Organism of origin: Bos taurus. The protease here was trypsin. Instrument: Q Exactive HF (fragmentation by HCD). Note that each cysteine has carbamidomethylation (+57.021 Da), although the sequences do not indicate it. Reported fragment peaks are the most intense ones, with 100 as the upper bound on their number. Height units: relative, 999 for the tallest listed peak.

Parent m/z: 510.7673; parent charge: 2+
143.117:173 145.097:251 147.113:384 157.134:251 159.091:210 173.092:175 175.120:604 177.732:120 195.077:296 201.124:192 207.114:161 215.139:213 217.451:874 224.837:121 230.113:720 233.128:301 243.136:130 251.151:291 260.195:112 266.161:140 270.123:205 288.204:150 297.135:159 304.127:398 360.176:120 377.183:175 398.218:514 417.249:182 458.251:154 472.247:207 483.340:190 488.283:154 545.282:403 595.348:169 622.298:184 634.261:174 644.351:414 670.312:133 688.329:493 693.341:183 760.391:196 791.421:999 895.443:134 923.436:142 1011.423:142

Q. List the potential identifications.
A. TQFVSPWR
Estimated confidence: very high

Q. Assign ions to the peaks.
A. {"175.120": "y1", "458.251": "y3", "545.282": "y4", "644.351": "y5", "791.421": "y6", "230.113": "b2", "377.183": "b3", "159.091": "immonium W"}

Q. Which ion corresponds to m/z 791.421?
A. It is y6 at m/z 791.421: the last 6 residues (FVSPWR), charge 1+.